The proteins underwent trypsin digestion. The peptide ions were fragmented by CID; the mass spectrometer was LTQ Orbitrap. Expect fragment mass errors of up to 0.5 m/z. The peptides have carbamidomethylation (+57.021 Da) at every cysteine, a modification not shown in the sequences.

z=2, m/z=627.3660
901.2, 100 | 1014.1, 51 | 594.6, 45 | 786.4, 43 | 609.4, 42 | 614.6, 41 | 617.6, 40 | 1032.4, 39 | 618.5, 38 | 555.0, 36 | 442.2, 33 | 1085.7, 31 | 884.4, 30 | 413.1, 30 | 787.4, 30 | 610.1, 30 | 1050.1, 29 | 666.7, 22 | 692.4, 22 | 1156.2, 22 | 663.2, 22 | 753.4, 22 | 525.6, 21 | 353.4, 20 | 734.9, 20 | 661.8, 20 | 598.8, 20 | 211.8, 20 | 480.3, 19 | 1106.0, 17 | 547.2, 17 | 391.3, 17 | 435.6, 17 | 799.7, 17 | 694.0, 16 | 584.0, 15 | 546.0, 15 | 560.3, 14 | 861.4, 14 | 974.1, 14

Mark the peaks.
546.0: y5
901.2: y8
1014.1: y9
1085.7: y10
1032.4: b10-H2O
211.8: a3

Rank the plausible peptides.
PAAINQLQTLGK
Match probability: 99%

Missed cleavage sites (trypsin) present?
None present.